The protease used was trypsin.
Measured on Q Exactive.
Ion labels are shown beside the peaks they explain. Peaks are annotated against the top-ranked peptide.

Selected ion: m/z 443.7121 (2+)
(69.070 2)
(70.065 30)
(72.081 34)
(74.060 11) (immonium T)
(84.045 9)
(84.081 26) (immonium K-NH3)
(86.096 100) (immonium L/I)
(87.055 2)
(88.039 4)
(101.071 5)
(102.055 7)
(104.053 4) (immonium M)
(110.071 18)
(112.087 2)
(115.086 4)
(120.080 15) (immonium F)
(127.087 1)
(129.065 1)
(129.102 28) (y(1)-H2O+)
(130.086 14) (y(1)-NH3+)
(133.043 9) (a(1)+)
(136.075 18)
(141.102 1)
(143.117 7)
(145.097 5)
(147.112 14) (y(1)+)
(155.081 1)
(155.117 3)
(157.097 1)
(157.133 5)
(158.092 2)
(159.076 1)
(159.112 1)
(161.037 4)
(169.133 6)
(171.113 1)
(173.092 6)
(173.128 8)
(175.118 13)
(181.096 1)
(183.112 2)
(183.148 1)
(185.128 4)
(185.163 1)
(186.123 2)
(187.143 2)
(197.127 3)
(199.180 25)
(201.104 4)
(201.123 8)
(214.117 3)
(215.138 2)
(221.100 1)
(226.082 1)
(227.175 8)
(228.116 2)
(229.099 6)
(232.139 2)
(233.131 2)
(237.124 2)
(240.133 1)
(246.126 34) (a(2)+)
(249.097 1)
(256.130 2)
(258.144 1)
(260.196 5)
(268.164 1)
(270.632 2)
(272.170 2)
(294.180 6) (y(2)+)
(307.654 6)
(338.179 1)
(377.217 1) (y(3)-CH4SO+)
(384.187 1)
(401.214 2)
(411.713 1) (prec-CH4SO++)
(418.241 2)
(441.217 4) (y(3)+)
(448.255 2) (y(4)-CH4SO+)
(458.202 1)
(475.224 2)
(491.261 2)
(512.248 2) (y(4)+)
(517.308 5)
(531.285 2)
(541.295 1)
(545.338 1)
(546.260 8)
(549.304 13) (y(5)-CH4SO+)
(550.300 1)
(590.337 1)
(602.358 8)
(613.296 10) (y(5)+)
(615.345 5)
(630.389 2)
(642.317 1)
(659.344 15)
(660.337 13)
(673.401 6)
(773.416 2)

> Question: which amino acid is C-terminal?
Lysine (K).

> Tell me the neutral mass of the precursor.
885.410 Da, which is the difference m/z − 1.00728 multiplied by 2.

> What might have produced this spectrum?
C[Carbamidomethyl]ITAM[Oxidation]FK
Assignment confidence: 0.99
Could also be: n/a